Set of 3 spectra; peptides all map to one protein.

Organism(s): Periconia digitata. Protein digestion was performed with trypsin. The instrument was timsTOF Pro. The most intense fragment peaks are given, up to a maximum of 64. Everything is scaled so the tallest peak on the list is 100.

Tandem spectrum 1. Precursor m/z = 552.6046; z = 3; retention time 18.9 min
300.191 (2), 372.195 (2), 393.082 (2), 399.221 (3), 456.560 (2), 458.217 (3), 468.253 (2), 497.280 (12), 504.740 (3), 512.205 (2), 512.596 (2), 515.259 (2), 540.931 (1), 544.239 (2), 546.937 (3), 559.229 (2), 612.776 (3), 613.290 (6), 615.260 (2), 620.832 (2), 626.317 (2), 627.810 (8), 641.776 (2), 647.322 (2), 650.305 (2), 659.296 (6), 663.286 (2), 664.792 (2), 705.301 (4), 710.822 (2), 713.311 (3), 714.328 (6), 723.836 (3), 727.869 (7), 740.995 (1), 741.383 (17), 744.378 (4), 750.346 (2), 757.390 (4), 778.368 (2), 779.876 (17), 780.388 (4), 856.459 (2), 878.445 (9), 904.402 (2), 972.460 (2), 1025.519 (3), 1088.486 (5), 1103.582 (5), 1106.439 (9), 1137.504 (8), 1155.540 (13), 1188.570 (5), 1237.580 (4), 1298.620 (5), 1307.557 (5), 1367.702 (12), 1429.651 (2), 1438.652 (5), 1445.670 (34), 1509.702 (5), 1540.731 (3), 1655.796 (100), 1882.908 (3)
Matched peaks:
ion	m/z
y7	741.38
y8	878.45
y9	1025.52
y10	1188.57
y12	1445.67
y13^2+	779.88
b4	468.25
b6	778.37
b7^2+	458.22
b8	972.46
b9^2+	544.24
b10^2+	612.78
b11^2+	663.29
b12	1438.65
b13	1509.70
y9-17^2+	504.74
y11-18	1298.62
y11-17^2+	650.31
y12-18^2+	714.33
y13-18	1540.73
b5-18	613.29
b11-18	1307.56
b12-18^2+	710.82
p-17^3+	546.94
p	1655.80
Best hit: PLEQYFHGDHTLAK
How sure: very high, 99%

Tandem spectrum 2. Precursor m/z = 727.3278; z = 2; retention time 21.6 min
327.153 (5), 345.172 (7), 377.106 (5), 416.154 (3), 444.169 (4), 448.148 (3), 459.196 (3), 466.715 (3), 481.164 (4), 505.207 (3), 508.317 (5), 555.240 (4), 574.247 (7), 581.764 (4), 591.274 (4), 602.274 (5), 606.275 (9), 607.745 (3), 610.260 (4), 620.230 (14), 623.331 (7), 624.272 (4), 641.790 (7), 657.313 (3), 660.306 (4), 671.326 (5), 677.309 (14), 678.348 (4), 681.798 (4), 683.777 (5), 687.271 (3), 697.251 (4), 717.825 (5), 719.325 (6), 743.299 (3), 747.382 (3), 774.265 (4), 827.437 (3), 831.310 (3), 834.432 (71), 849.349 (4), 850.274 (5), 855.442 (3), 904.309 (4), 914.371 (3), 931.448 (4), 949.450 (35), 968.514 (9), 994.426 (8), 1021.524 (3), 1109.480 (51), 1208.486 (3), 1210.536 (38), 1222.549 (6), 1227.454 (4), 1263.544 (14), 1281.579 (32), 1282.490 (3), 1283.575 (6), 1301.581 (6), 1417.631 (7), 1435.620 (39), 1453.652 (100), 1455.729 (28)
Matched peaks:
ion	m/z
y4	508.32
y5	623.33
y7	834.43
y8	949.45
y9	1109.48
y9^2+	555.24
y10	1210.54
y11	1281.58
b4	345.17
b5	505.21
b6	620.23
b8	831.31
y8-18	931.45
y8-17^2+	466.72
y11-18	1263.54
p	1453.65
ATC[Carbamidomethyl]D internal	448.15
Best hit: TAATC[Carbamidomethyl]DPNDFTLK
How sure: very high, 99%

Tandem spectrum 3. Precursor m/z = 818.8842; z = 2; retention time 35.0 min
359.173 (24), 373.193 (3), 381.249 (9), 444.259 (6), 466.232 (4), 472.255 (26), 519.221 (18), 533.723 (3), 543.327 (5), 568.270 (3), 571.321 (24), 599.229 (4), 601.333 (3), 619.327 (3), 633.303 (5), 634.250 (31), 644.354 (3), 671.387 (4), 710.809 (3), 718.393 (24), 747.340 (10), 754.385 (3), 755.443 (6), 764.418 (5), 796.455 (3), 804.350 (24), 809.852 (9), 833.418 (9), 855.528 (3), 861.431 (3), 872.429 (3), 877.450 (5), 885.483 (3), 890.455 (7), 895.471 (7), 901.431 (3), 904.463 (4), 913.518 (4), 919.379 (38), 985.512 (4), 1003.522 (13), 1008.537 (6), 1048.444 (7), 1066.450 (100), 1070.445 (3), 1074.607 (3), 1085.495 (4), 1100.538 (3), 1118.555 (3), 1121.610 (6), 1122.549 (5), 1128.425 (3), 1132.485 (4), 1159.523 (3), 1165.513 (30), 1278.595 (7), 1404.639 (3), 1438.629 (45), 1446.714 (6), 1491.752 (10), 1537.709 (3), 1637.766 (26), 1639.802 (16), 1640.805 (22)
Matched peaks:
ion	m/z
y4	519.22
y5	634.25
y6	747.34
y7	804.35
y8	919.38
y9	1066.45
y9^2+	533.72
y10	1165.51
y11	1278.60
y12	1438.63
y13	1537.71
b3	359.17
b4	472.26
b5	571.32
b6	718.39
b7	833.42
b8	890.46
b9	1003.52
b10	1118.56
y9-18	1048.44
y12-18^2+	710.81
b8-18	872.43
b9-18	985.51
b10-18	1100.54
a4	444.26
a5	543.33
Best hit: VVC[Carbamidomethyl]LVFDGIDPC[Carbamidomethyl]DK
How sure: very high, 99%

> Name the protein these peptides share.
Chitin synthase (PDIGIT_LOCUS3280, A0A9W4U8R6).

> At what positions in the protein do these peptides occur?
TAATCDPNDFTLK (194-206), VVCLVFDGIDPCDK (270-283), PLEQYFHGDHTLAK (468-481).

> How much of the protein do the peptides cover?
41 of 920 amino acid residues (4%).